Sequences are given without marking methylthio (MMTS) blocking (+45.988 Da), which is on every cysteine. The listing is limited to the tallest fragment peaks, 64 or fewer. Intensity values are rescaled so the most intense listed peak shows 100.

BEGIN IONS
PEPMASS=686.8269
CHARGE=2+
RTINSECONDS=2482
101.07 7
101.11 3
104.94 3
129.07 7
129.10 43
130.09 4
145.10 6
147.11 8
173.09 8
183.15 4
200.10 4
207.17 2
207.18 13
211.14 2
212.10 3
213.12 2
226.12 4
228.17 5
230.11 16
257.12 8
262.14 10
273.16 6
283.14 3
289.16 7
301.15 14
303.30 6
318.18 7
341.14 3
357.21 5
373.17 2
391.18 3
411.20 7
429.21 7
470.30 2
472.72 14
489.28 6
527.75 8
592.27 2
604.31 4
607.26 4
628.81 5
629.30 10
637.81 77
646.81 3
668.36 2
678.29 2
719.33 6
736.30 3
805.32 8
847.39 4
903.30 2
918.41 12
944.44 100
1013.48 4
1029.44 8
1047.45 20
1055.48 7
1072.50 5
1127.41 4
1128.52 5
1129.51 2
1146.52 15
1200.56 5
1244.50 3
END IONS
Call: TAGAQPQDDSIGGR, 0.99
PTMs: none
Chemical formula: C54H89N19O23
Calculated mass: 1371.6379 Da
Intensity explained: 45%
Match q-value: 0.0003
Protein's organism: Mus musculus
Ions assigned: y9 (944.44), b3 (230.11), y9^2+ (472.72), b4 (301.15), b2 (173.09), y10-H2O^2+ (527.75), internal-GAQ (257.12), immonium Q (101.07), y3 (289.16), b5 (429.21), y10-NH3 (1055.48), b5-H2O (411.20), y5 (489.28), a4 (273.16), a2 (145.10), y7 (719.33), y10 (1072.50), y12 (1200.56), y6 (604.31), y8 (847.39), internal-AGA (200.10), b4-H2O (283.14), b3-H2O (212.10), internal-PQD (341.14), y12-NH3^2+ (592.27), internal-DSIG (373.17)

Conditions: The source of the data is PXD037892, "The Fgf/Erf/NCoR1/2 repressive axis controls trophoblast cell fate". Sample origin: Mus musculus. The sample: strain: TSGFP trophoblast stem cell line; material: trophoblast stem cells; genotype: Tbl1x-3xFlag overexpression; treatment: PD0325901; dose: 3 µM; extract: anti-FLAG co-immunoprecipitation of nuclear extract, on-bead digest; method: Q Exactive HF. The protease used was trypsin. MS2 fragmentation method: HCD.